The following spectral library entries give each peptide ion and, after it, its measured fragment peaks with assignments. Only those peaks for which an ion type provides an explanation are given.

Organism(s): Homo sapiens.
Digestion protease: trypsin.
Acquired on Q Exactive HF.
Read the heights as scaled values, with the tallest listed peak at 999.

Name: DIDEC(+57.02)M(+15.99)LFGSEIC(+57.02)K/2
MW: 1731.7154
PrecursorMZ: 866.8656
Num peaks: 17
102.0551 140 immonium E
120.0807 584 immonium F
129.1021 566 y1-H2O
130.0862 272 y1-NH3
133.0427 154 immonium C(cam)
147.1125 498 y1
201.1229 999 a2
229.1174 331 b2
307.1427 546 y2
344.1447 222 b3
405.1061 107 internal DEC(+57.02)
420.2281 176 y3
549.2696 116 y4
636.3027 127 y5
693.3223 512 y6
840.3902 382 y7
953.4767 193 y8
Estimated probability: 99%

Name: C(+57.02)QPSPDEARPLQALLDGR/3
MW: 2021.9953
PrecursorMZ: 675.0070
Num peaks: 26
133.0426 176 a1
157.0965 48 internal PS-CO
157.1333 26 internal AL-CO
175.1184 115 y1
185.0915 54 internal PS
185.1284 35 internal AL
201.1229 37 internal LD-CO
213.0861 21 internal PD
229.1183 22 internal LD
232.1397 325 y2
261.1010 23 a2
271.0849 37 b2-H2O
272.0683 78 b2-NH3
282.1446 23 internal PSP
289.0959 238 b2
605.3550 83 y11(2+)
669.8786 100 y12(2+)
727.3871 29 y13(2+)
767.4064 19 y14-NH3(2+)
775.9150 226 y14(2+)
819.4317 85 y15(2+)
858.9547 52 y16-H2O(2+)
859.4504 79 y16-NH3(2+)
867.9582 999 y16(2+)
923.4731 41 y17-NH3(2+)
982.5672 46 y9
Estimated probability: 99%

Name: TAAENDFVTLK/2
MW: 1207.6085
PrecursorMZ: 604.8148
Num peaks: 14
102.0549 189 immonium E
120.0803 999 immonium F
129.1017 603 y1-H2O
130.0859 275 y1-NH3
145.0964 715 a2
147.1120 492 y1
155.0812 105 b2-H2O
173.0912 666 b2
244.1283 124 b3
260.1955 129 y2
361.2429 205 y3
836.4511 138 y7
965.4857 122 y8
1036.5250 230 y9
Estimated probability: 99%